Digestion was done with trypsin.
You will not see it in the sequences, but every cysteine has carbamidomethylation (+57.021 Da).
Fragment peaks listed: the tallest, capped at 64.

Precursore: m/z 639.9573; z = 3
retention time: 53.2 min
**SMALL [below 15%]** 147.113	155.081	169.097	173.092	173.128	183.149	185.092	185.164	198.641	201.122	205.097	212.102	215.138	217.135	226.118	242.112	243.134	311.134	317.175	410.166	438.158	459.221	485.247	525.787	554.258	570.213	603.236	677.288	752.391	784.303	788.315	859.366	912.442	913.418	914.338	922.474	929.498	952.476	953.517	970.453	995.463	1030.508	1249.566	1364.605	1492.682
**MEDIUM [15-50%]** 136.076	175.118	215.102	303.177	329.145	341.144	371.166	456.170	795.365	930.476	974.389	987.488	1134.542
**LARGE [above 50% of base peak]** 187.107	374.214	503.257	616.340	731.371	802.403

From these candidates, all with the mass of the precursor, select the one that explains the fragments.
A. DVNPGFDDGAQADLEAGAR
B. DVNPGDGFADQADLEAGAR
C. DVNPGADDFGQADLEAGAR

Answer: C
Matched b and y ion counts: 12 for A, 12 for B and 18 for C.

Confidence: 0.99
Matched peaks: {"802.403": "y8", "731.371": "y7", "187.107": "a2", "616.340": "y6", "503.257": "y5", "374.214": "y4", "456.170": "int PGADD", "987.488": "y10", "215.102": "b2", "341.144": "int PGAD", "795.365": "y16^2", "303.177": "y3", "1134.542": "y11", "930.476": "y9", "329.145": "b3", "175.118": "y1", "155.081": "int PG", "1249.566": "y12", "215.138": "int LE-CO", "485.247": "y5-H2O", "603.236": "int PGADDF", "970.453": "y10-NH3", "914.338": "b9-NH3", "554.258": "b6", "226.118": "int PGA", "784.303": "b8", "212.102": "int NP", "912.442": "y9-H2O", "1364.605": "y13", "1492.682": "y15", "243.134": "int LE", "205.097": "int FG", "311.134": "b3-H2O"}